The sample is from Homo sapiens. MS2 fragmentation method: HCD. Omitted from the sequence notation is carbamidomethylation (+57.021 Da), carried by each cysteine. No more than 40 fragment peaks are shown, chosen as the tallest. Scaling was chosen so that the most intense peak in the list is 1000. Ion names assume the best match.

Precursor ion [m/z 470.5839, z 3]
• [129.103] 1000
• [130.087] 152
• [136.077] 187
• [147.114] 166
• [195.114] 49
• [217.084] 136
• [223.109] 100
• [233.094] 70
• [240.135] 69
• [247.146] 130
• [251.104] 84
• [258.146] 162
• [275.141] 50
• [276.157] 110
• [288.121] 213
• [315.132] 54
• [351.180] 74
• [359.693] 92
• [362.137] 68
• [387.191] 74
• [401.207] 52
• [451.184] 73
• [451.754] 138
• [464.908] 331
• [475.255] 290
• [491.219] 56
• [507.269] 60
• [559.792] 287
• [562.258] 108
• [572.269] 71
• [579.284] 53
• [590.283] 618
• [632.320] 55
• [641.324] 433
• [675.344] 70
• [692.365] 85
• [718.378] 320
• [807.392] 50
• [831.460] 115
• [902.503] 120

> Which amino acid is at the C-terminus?
K, that is, lysine.

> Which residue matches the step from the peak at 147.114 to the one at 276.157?
Observed 129.043, residue mass 129.043, matched to glutamate (E).

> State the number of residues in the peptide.
12 amino acid residues.

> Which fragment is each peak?
147.114 -> y1; 276.157 -> y2; 475.255 -> y4; 590.283 -> y5; 718.378 -> y6; 359.693 -> y6(2+); 831.460 -> y7; 902.503 -> y8; 451.754 -> y8(2+); 559.792 -> y10(2+); 641.324 -> y11(2+); 579.284 -> b5; 692.365 -> b6; 632.320 -> b11(2+); 129.103 -> y1-H2O; 130.087 -> y1-NH3; 258.146 -> y2-H2O; 387.191 -> y3-NH3; 572.269 -> y5-H2O; 351.180 -> y6-NH3(2+); 507.269 -> y9-H2O(2+); 275.141 -> b2-NH3; 491.219 -> b4-NH3; 562.258 -> b5-NH3; 675.344 -> b6-NH3; 464.908 -> precursor-NH3(3+); 217.084 -> internal SE; 223.109 -> internal YS-CO; 233.094 -> internal YS-H2O; 251.104 -> internal YS; 288.121 -> internal SEA; 315.132 -> internal DAQ; 401.207 -> internal SEAL; 451.184 -> internal YSEA; 136.077 -> immonium Y

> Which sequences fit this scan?
1) KYSEALKDAQEK | near certain

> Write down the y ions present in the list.
y1, y2, y4, y5, y6, y7, y8, y10 and y11.

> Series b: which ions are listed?
b5, b6 and b11.

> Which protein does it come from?
Tropomyosin alpha-3 chain (TPM3, P06753), residues 60 to 71; number of other genes with the same peptide: 1.

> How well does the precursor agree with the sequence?
By calculation the m/z is 470.5805, which means an error of +7.1 ppm.